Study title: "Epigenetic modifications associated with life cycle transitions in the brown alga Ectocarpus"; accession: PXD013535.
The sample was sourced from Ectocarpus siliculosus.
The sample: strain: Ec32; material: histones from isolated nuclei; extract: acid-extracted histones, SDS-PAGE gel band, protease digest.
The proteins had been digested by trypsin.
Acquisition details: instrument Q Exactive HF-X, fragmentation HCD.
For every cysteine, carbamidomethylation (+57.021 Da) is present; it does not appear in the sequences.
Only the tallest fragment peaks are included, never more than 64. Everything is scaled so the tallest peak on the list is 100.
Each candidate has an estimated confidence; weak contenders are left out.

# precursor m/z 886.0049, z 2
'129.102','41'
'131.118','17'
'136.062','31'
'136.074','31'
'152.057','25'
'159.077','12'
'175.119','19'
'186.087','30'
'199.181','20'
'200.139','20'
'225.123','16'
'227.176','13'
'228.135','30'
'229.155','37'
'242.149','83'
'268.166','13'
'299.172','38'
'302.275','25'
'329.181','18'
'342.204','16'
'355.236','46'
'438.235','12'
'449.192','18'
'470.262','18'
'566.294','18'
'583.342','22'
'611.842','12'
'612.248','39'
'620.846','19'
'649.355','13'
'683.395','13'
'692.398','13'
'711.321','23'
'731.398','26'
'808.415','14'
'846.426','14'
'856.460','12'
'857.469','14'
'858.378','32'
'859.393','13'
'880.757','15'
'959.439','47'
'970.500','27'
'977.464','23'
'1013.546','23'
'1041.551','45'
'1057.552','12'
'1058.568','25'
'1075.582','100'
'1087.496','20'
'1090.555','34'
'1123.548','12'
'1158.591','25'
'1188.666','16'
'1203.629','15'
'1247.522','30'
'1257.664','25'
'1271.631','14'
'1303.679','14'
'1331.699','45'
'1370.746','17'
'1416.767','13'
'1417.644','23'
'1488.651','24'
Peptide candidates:
1. IQLLDLPGIIEGAAYGK	confident
Modified residues: none; Elemental formula: C82H135N19O24; Backbone bonds with an ion: 8 of 16; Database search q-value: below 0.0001; From protein: DRG2, developmentally regulated GTPase 2 (DRG2, D8LAY4); Taxon: Ectocarpus siliculosus; Order not fixed by the main ion series: I1-Q2, P7-I9, I10-E11, G12-A13, A14-K17
Ions assigned:
129.102  y1-H2O
136.074  Y immonium
225.123  b2-NH3
242.149  b2
268.166  int. LPG
342.204  int. LLD
355.236  b3
438.235  y4
470.262  int. QLLD
566.294  y6
583.342  b5
808.415  y8
1057.552  y11-H2O
1058.568  y11-NH3
1075.582  y11
1188.666  y12
1303.679  y13
1416.767  y14
Likely co-fragmented peptide: SAIGIGALLMDGLGDTIR (2+, m/z 886.98): b2 159.077, y1 175.119, b4 329.181, y8 846.426, y10 1090.555, y13 1331.699